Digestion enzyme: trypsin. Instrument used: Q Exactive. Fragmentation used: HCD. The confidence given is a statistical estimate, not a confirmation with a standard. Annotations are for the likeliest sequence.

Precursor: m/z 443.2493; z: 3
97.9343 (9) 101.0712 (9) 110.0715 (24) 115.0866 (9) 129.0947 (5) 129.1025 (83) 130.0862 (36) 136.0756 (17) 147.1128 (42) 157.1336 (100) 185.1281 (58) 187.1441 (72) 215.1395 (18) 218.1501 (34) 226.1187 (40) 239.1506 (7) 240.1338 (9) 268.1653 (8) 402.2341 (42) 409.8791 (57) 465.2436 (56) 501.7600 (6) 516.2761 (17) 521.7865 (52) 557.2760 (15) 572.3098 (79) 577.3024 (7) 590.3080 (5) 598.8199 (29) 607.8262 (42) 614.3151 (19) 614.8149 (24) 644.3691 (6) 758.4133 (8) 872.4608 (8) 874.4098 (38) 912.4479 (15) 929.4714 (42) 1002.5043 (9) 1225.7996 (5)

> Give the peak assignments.
y1+ = 147.11, y2+ = 218.15, y4+ = 402.23, y5+ = 516.28, y6+ = 644.37, y7+ = 758.41, y8+ = 872.46, y9+ = 929.47, y9++ = 465.24, y10++ = 521.79, y11++ = 572.31, y12++ = 607.83, b2+ = 185.13, y1-H2O+ = 129.10, y1-NH3+ = 130.09, y9-NH3+ = 912.45, y12-H2O++ = 598.82, b3-H2O+ = 268.17, a2+ = 157.13, int(TL-CO) = 187.14, int(TL) = 215.14

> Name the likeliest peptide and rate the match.
* LATLGNNKNPSAK | very strong, 99%

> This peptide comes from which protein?
Large ribosomal subunit protein P2 (NEMVEDRAFT_v1g160310, A7RLY2), residues 9 to 21.

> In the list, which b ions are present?
b2.

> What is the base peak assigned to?
The peak at m/z 157.1336 belongs to a2+, i.e. the first 2 residues (LA), charge 1+, minus CO.

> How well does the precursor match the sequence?
Calculated m/z 443.2491 implies an error of +0.4 ppm.